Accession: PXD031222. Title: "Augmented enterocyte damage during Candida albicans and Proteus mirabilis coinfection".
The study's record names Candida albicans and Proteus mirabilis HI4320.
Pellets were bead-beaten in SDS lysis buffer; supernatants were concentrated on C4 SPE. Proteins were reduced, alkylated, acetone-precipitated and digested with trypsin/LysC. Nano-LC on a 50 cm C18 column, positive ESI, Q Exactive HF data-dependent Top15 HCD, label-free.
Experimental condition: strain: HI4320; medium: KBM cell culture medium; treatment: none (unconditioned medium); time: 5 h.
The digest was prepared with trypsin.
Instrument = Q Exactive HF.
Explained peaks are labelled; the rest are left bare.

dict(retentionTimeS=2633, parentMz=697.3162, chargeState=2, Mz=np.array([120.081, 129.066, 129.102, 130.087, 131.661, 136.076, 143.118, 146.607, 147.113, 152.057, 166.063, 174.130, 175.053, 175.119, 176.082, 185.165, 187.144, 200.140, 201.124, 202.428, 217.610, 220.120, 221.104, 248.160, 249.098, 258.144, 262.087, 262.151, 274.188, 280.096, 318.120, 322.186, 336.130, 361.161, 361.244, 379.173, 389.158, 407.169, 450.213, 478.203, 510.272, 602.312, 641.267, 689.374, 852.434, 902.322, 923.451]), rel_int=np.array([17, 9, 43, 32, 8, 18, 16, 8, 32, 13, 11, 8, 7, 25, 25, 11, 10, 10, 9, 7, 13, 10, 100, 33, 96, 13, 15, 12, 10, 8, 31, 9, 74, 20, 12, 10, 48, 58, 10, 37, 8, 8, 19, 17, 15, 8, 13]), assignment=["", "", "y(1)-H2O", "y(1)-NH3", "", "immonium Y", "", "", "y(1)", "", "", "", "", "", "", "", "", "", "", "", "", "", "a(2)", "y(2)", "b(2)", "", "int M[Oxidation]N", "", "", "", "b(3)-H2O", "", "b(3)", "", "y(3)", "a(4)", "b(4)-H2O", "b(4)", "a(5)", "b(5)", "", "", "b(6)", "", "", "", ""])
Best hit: [Gln->pyro-Glu]-QHSAAYM[Oxidation]NMLTK
Certainty: 0.50
Alternative assignments: [Gln->pyro-Glu]-QHSAAYMNM[Oxidation]LTK [0.45]
Localization is not certain.
Measured neutral mass: 1392.618 Da